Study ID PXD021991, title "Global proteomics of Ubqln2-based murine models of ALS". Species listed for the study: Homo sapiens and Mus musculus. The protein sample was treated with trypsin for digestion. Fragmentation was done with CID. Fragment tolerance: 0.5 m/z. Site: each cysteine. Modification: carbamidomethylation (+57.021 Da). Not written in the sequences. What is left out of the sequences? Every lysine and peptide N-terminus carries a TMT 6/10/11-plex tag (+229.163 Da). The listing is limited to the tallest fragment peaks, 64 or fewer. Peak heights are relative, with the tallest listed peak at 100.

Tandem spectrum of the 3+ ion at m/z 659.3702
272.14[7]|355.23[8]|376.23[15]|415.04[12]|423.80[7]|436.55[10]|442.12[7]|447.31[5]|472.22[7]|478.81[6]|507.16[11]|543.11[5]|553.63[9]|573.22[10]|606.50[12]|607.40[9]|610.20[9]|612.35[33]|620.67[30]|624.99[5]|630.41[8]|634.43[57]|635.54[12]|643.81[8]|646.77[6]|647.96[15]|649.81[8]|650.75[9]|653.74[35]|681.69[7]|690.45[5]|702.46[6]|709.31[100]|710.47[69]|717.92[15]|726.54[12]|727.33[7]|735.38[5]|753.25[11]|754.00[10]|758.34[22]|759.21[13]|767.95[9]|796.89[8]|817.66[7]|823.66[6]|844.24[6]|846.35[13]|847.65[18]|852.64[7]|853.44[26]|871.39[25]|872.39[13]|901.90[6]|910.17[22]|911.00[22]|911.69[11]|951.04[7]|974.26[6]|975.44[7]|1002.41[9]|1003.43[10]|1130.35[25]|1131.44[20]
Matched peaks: y2 = 272.14; y7^2+ = 355.23; y8^2+ = 423.80; y4 = 442.12; y10^2+ = 553.63; b3 = 573.22; y11^2+ = 610.20; y6 = 612.35; b9^2+ = 634.43; y7 = 709.31; b5 = 758.34; b5 iso1 = 759.21; b12^2+ = 767.95; b13^2+ = 796.89; y8 = 846.35; b6-H2O or b14^2+ = 853.44; b6 = 871.39; b6 iso1 = 872.39; b15^2+ = 901.90; b7 = 1002.41; b8 = 1130.35; b8 iso1 = 1131.44
Peptide call: TLEGQLMQHPGLGIPR
Estimated probability: 0.99
Formula: C84[13C]4H147N24[15N]O24S | Monoisotopic mass: 1975.0876 Da | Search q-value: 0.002 | Protein match: Unconventional myosin-XVIIIa (Myo18a, Q9JMH9) | Location: 171-186 | Species: Mus musculus | Observed mass: 1975.089 Da | Stretches of unproven order: T1-E3, G4-Q5, G11-L12